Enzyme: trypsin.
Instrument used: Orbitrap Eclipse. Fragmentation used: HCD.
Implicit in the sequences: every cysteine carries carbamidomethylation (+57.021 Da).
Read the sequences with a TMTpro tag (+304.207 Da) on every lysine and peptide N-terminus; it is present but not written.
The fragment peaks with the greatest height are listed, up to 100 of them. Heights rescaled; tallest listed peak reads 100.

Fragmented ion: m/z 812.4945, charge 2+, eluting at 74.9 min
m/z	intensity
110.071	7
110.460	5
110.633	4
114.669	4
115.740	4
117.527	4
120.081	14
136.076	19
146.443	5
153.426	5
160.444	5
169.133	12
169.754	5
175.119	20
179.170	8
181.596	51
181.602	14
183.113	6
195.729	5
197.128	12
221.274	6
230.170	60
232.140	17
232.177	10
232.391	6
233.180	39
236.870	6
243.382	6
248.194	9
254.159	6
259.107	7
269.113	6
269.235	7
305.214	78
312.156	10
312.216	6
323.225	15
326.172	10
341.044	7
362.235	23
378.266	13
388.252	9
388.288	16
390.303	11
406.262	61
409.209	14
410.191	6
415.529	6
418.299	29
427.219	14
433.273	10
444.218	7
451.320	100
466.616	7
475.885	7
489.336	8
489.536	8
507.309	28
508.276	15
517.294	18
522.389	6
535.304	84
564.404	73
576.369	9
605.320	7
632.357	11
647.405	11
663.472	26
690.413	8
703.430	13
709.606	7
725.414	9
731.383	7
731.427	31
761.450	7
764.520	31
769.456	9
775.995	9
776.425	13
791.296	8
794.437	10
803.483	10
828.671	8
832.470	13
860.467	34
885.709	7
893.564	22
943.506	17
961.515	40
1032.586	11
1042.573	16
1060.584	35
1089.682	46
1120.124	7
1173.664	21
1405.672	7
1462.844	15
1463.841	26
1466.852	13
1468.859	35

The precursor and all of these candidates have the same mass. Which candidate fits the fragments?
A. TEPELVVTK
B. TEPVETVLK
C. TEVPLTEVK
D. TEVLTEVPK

B - TEPVETVLK. Ion matches (b and y): 6 for A, 14 for B, 7 for C and 5 for D.

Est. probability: 99%
Interpreted peaks:
- 169.133: int(PV-CO)
- 197.128: int(PV)
- 305.214: whole tag
- 326.172: int(EPV)
- 378.266: a1
- 406.262: b1
- 427.219: int(PVET)
- 451.320: y1
- 507.309: a2
- 517.294: b2-H2O
- 535.304: b2
- 564.404: y2
- 632.357: b3
- 663.472: y3
- 703.430: a4
- 731.427: b4
- 764.520: y4
- 803.483: parent-H2O++
- 832.470: a5
- 860.467: b5
- 893.564: y5
- 943.506: b6-H2O
- 961.515: b6
- 1032.586: a7
- 1042.573: b7-H2O
- 1060.584: b7
- 1089.682: y7
- 1173.664: b8